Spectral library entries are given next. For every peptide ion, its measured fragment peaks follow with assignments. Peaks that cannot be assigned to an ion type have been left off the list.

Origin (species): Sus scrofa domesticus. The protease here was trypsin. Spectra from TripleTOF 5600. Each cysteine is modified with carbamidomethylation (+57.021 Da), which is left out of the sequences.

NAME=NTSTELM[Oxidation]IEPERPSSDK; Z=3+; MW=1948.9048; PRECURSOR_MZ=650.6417
# m/z|Rel. Int.|assignment
1734.83|1000|y15
1044.49|425|y9
1157.58|412|y10
644.65|339|p-H2O(3+)
216.10|288|b2
824.41|263|y14(2+)
188.10|220|a2
652.82|196|y11(2+)
915.45|196|y8
1670.83|196|y15-CH4SO
1417.70|168|y12
773.89|124|y13(2+)
579.30|122|y10(2+)
628.29|104|b6-H2O
689.35|98|y6
898.42|98|y8-NH3
1304.60|98|y11
431.21|92|STEL internal
1026.47|90|y9-H2O
199.07|73|b2-NH3
Conf.: very high